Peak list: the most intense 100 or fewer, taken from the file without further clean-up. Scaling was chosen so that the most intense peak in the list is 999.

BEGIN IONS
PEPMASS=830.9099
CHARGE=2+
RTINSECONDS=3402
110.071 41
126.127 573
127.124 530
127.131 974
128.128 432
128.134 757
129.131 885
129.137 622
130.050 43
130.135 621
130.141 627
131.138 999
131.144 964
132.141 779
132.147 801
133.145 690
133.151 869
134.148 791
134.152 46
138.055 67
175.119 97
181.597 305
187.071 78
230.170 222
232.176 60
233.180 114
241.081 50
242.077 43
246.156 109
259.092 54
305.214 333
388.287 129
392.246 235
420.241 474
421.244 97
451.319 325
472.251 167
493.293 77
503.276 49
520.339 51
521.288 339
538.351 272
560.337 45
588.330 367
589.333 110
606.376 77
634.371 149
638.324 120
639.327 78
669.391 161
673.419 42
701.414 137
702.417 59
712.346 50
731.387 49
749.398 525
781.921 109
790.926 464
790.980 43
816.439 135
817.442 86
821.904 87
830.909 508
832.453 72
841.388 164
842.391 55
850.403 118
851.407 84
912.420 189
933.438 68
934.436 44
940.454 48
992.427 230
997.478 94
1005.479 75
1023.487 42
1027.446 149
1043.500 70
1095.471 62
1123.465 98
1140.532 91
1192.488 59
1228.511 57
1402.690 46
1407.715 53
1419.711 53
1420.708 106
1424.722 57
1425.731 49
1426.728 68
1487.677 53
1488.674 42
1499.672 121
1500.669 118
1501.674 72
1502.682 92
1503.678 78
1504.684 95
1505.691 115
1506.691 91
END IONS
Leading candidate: (+304.21)-SELDY(+79.97)MSK(+304.21)
Est. probability: 99%
Monoisotopic mass: 1659.8076 Da
Error: -1.4 ppm
Explained intensity: 72%
Cleavages seen: 7 of 7
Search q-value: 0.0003
Measured neutral mass: 1659.805 Da
Residues whose order the peaks leave open: none
Annotation: y1+ at 451.32, y2+ at 538.35, y3+ at 669.39, y4+ at 912.42, y5+ at 1027.45, y6+ at 1140.53, b1+ at 392.25, b2+ at 521.29, b3+ at 634.37, b4+ at 749.40, b5+ at 992.43, b6+ at 1123.47, y2-H2O+ at 520.34, b2-H2O+ at 503.28, b4-H2O+ at 731.39, b7-H2O+ at 1192.49, a2+ at 493.29, a3+ at 606.38, a6+ at 1095.47, parent-H3PO4++ at 781.92, parent-H2O++ at 821.90, parent++ at 830.91, whole tag at 305.21, reporter ion at 126.13, reporter ion at 127.12, reporter ion at 127.13, reporter ion at 128.13, reporter ion at 128.13, reporter ion at 129.13, reporter ion at 129.14, reporter ion at 130.14, reporter ion at 130.14, reporter ion at 131.14, reporter ion at 131.14, reporter ion at 132.14, reporter ion at 132.15, reporter ion at 133.15, reporter ion at 133.15, reporter ion at 134.15, reporter ion at 134.15

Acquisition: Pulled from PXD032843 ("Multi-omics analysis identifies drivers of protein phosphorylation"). Species: Mus musculus. Sample conditions: strain: Collaborative Cross strains (mixed in multiplex); material: heart; treatment: fasted 6 hours; extract: Fe-NTA phosphopeptide enrichment; multiplexed samples: male and female mice of 58 Collaborative Cross strains plus pooled reference. The digestion used trypsin. Fragmentation method: HCD.